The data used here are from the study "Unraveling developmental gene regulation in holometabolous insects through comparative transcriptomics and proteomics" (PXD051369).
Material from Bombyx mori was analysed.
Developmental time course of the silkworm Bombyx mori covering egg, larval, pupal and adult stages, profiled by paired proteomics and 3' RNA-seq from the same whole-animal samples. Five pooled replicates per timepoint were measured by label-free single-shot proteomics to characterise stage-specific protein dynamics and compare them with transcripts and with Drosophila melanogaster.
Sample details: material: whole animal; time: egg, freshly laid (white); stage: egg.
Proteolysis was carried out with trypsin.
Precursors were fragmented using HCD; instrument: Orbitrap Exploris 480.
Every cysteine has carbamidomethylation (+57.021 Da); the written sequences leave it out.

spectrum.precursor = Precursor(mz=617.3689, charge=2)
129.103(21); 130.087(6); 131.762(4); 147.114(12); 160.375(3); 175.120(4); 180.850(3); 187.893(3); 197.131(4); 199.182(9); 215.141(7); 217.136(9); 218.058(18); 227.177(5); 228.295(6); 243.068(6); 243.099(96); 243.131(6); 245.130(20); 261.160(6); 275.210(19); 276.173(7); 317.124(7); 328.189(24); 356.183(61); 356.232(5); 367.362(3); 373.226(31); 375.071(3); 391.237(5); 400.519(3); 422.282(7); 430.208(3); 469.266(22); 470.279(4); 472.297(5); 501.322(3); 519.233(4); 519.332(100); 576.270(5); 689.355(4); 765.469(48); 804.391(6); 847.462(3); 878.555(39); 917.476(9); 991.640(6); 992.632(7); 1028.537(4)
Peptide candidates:
- [Acetyl]-AELLFVPFKK, 0.99
Modifications: acetylation on the N-terminus
Precursor error: +5.1 ppm
Matched intensity: 81%
Bond coverage: 7 of 9
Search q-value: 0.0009
Species: Bombyx mori
Observed mass: 1232.723 Da
Order not shown by the fragments: A1-E2, F5-V6
Marked peaks:
129.103  y1-H2O
130.087  y1-NH3
147.114  y1
197.131  internal VP
199.182  internal LL-CO
217.136  internal PF-CO
227.177  internal LL
243.099  b2
245.130  internal PF
261.160  internal LF
275.210  y2
276.173  internal FK
328.189  a3
356.183  b3
373.226  internal PFK
422.282  y3
469.266  b4
472.297  internal VPFK
501.322  y4-H2O
519.332  y4
765.469  y6
878.555  y7
991.640  y8